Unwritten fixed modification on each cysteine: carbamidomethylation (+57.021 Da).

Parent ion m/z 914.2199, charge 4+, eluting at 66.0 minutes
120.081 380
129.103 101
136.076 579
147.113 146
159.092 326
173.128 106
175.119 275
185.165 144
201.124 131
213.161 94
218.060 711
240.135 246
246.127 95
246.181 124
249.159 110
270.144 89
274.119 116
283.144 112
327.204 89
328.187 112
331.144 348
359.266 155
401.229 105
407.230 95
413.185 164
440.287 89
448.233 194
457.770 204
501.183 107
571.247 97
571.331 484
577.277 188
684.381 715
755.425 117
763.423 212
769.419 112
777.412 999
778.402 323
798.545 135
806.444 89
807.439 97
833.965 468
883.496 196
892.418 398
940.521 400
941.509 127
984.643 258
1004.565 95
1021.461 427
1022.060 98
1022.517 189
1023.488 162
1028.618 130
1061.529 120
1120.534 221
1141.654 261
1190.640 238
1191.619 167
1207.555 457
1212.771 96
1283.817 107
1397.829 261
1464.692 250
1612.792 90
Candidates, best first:
1. RAVVHTHLLNPEWLVNYFGSLSVEDSLECLR | confident
Formula: C164H253N45O48S | Calculated monoisotopic mass: 3652.8460 Da | Error: +1.2 ppm | Bond coverage: 17 of 30 | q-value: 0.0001 | Protein: Clathrin heavy chain 1 (CLTC, Q00610) | Taxon: Homo sapiens
Peaks accounted for: 175.119 (y1 +R), 448.233 (y3 +CL), 577.277 (y4 +E), 892.418 (y7 +DSL), 1021.461 (y8 +E), 1120.534 (y9 +V), 1207.555 (y10 +S), 1464.692 (y13 +GSL), 401.229 (b7(2+)), 457.770 (b8(2+) +L), 1141.654 (b10 +LN), 571.331 (b10(2+)), 684.381 (b12(2+) +PE), 777.412 (b13(2+) +W), 833.965 (b14(2+) +L), 883.496 (b15(2+) +V), 940.521 (b16(2+) +N), 1022.060 (b17(2+) +Y), 173.128 (internal-SL-28), 185.165 (internal-LV-28), 201.124 (internal-SL), 213.161 (internal-LV), 246.127 (internal-CL-28), 274.119 (internal-CL), 327.204 (internal-LVN), 413.185 (internal-PEW), 120.081 (imm(F)), 136.076 (imm(Y)), 159.092 (imm(W))

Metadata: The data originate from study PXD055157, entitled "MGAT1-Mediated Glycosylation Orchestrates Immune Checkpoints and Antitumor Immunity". The sample was taken from Homo sapiens. Conditions of this sample: strain: MDA-MB-468; material: cell lysate; extract: anti-Flag immunopurification, on-bead digest. Protease for the digest: trypsin. Acquisition: HCD on Q Exactive Plus.